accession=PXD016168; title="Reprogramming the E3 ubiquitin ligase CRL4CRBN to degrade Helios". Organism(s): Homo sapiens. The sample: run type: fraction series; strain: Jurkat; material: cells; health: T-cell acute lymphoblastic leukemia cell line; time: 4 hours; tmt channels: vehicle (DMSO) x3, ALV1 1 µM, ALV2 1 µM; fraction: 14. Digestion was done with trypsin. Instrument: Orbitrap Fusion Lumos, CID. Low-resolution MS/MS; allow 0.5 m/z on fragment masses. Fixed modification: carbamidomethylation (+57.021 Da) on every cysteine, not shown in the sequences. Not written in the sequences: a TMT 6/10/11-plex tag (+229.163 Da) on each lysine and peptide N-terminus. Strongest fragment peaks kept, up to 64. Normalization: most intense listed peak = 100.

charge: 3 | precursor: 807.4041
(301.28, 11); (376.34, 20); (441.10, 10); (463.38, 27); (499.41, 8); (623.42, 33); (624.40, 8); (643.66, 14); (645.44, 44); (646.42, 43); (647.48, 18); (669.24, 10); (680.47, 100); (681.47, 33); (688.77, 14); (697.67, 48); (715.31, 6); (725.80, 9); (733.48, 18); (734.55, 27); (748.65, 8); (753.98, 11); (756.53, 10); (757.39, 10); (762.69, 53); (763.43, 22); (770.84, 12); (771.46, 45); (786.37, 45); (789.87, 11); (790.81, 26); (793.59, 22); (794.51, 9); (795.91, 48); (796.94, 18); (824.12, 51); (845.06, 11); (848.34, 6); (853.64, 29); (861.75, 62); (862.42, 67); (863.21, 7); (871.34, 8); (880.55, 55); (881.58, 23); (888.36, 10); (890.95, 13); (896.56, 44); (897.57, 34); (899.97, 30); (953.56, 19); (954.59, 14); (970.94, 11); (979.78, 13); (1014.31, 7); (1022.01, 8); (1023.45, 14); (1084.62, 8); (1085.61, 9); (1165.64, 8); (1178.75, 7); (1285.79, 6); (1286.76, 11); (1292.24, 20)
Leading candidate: APTFSYGPDGNGFSLGCSK (0.99)
Bonds covered: 15 of 18
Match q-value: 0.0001
From protein: Palmitoyltransferase ZDHHC20 (ZDHHC20, Q5W0Z9)
Residues: 247-265
Protein's organism: Homo sapiens
Order not fixed by the main ion series: P2-T3, P8-D9, G10-N11
Identified fragments: y4 (680.47), y6 (880.55), y13²⁺ (762.69), b12²⁺ (697.67), b6 (896.56), y3 (623.42), y4 isotope (681.47), y12²⁺ (734.55), y2 (463.38), y6 isotope (881.58), y5 (793.59), y1 (376.34), b7 (953.56), b5 (733.48), b7 isotope (954.59), b17²⁺ (979.78), b13²⁺ (770.84), b1 (301.28), y13-H2O²⁺ (753.98), y6²⁺ (441.10), y15²⁺ (888.36), y5 isotope (794.51), y8 (1084.62), b3 (499.41), y3 isotope (624.40), b15²⁺ (871.34), b9 (1165.64), b18-H2O²⁺ (1014.31)